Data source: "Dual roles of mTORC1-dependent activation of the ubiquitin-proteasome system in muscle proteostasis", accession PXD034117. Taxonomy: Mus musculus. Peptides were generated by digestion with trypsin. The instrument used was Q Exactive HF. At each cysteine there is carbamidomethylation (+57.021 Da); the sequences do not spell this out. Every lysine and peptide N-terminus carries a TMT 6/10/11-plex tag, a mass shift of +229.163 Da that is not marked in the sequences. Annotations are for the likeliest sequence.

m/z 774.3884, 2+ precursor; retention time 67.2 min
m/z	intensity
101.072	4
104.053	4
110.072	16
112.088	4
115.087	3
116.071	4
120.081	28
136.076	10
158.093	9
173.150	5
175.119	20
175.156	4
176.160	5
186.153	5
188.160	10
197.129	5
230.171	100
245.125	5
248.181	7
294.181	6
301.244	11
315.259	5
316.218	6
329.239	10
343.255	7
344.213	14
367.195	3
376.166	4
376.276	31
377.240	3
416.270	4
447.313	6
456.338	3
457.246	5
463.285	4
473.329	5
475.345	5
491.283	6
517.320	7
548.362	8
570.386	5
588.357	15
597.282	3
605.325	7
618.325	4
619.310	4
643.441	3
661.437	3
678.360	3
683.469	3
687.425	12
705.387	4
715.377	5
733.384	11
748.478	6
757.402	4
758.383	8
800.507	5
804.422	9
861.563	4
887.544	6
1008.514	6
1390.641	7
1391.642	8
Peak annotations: {"175.119": "y1 +R", "597.282": "y5", "344.213": "b1 +N", "491.283": "b2 +F", "605.325": "b3 +N", "733.384": "b4 +Q", "804.422": "b5 +A", "1008.514": "b7 +FG", "158.093": "y1-NH3", "245.125": "y2-NH3", "376.166": "y3-NH3", "715.377": "b4-H2O", "316.218": "a1", "463.285": "a2", "705.387": "a4", "101.072": "Imm-Q", "104.053": "Imm-M", "112.088": "Imm-R-NH3", "120.081": "Imm-F", "230.171": "cleaved tag"}
Top hit: NFNQAFGFMSR
Conf.: 99%
Other contenders: none
Elemental formula: C67[13C]4H103N18[15N]O18S; Calculated monoisotopic mass: 1546.7554 Da; Backbone bonds with an ion: 8 of 10; Source protein: Pterin-4-alpha-carbinolamine dehydratase 2 (Pcbd2, Q9CZL5); Residues: 75-85; Precursor neutral mass: 1546.762 Da
Probable second peptide in the scan: VSTAVLSITAK (2+), giving y1 376.276, b2 416.270, y2 447.313, b3 517.320, y3 548.362, b4 588.357, b5 687.425, y5 748.478, b6 800.507, y6 861.563, b7 887.544